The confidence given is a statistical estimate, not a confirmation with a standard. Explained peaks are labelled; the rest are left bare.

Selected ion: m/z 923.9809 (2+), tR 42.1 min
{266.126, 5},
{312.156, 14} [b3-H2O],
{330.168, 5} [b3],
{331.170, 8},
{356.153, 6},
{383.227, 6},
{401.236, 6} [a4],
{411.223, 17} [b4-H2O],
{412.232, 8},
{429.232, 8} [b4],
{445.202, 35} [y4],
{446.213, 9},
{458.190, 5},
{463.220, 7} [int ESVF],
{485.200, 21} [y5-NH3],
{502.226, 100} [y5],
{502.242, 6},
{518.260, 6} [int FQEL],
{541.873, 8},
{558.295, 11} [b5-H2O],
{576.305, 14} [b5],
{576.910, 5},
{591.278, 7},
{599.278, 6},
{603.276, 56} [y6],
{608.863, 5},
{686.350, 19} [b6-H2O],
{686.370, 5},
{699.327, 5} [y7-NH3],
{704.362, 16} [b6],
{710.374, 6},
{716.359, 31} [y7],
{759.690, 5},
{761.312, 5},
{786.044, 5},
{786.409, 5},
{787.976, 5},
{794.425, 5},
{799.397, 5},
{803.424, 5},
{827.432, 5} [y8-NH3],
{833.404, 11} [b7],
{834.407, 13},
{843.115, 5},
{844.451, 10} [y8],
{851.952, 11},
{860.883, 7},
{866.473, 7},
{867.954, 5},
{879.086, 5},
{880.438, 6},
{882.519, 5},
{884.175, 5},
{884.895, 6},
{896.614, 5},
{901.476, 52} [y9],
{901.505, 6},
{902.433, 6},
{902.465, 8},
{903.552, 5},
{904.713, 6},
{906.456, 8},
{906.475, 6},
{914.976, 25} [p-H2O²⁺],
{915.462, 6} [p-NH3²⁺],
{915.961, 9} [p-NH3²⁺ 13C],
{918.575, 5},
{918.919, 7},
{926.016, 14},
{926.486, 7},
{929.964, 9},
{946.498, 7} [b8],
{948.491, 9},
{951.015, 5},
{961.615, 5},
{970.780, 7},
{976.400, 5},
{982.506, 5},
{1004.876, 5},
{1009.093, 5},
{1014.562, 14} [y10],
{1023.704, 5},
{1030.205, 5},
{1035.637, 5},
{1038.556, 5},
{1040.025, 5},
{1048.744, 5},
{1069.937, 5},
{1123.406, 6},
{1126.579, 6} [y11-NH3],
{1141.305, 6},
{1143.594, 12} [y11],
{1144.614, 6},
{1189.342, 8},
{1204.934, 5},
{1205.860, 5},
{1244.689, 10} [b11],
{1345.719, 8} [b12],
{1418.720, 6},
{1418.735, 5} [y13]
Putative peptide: LESVFQELGKLTGPSNQ
Reliability: 99%
Modified residues: none | Molecular formula: C81H131N21O28 | Theoretical neutral mass: 1845.9472 Da | Precursor mass error: +0.0 ppm | Cleavages seen: 11 of 16 | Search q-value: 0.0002 | Protein: Secretogranin-2 (Scg2, Q03517) | Location: 200-216 | Protein's organism: Mus musculus | Observed mass: 1845.947 Da | Residues the ladder does not order: L1-S3, P14-Q17

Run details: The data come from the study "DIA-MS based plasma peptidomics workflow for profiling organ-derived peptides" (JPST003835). Sample species: Mus musculus. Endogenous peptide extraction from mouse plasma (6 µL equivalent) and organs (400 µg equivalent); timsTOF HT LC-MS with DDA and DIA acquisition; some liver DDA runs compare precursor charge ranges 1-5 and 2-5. Measurement was carried out with no protease digestion. Data acquired on timsTOF HT.